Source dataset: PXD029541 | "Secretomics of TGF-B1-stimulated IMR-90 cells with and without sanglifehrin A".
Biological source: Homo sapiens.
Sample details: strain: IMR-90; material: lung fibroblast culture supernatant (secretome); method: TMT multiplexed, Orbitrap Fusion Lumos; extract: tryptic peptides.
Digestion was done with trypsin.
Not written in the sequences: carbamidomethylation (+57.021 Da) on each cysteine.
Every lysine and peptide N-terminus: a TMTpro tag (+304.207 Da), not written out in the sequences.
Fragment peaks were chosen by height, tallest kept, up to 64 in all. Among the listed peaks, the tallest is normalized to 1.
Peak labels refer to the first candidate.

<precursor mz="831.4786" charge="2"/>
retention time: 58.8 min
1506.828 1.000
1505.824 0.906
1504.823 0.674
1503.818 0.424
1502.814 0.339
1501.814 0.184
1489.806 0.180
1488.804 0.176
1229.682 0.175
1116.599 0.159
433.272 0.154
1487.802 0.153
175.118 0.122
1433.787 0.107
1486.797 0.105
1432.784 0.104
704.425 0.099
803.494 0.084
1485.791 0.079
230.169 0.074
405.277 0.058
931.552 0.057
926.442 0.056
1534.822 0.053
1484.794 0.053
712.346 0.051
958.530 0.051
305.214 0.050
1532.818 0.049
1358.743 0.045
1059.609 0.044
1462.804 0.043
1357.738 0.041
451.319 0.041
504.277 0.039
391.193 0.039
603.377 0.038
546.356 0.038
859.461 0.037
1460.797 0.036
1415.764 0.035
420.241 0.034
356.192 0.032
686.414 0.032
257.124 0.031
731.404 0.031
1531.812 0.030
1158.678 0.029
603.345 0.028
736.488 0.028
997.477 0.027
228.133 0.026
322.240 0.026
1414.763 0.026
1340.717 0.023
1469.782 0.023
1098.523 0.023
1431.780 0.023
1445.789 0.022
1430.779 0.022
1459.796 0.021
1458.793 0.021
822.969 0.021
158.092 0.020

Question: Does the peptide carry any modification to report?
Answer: Nope.

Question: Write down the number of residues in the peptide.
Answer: Length: 12 residues.

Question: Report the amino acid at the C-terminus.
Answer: Arginine, symbol R.

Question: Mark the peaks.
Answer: y11 at 1229.682, y10 at 1116.599, b1 at 433.272, y1 at 175.118, b4 at 704.425, b5 at 803.494, a1 at 405.277, b6 at 931.552, y8 at 958.530, tag ion at 305.214, b7 at 1059.609, y4 at 504.277, y3 at 391.193, b3 at 603.377, b2 at 546.356, y7 at 859.461, b4-H2O at 686.414, y6 at 731.404, b8 at 1158.678, y5 at 603.345, prec-NH3²⁺ at 822.969, y1-NH3 at 158.092

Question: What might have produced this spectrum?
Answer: QLGTVQQVISER
Assignment confidence: 99%
Likely co-fragmented peptide: DYEVDATLK (2+, m/z 831.46): y1 at 451.319, b3 at 712.346, y4 at 736.488, b5 at 926.442, b6 at 997.477, b7 at 1098.523